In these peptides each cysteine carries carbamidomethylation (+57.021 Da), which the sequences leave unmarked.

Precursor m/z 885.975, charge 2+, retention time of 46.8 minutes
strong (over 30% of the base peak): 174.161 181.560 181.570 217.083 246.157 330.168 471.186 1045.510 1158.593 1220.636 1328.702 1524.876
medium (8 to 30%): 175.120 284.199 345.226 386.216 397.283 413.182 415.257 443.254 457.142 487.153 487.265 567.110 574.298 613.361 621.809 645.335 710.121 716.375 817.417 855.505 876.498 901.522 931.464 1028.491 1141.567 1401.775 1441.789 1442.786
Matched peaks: 175.120 y1, 386.216 y4, 487.265 y5, 574.298 y6, 645.335 y7, 716.375 y8, 817.417 y9, 931.464 y10, 1045.510 y11, 1158.593 y12, 1328.702 y13, 1441.789 y14, 217.083 b2, 330.168 b3, 443.254 b4, 613.361 b5, 1028.491 y11-NH3, 1141.567 y12-NH3, 415.257 a4, 284.199 IK[Acetyl] internal, 397.283 LIK[Acetyl] internal, 1442.786 y14 iso1
Rank 1: SELIK[Acetyl]LNNTAASTGPGR
Certainty: very high
Other candidates: -
Modifications: acetylation on K5
From protein: Prefoldin subunit 6 (YKE2, P52553)
Position in protein: 98-114
Neutral mass: 1769.935 Da
Stretches of unproven order: S1-E2, G14-G16

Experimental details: Sample origin: Saccharomyces cerevisiae. Conditions of this sample: material: cells; medium: medium lacking leucine and uracil. The enzyme used for digestion was trypsin. Instrument used: Orbitrap Eclipse. Fragmentation used: HCD.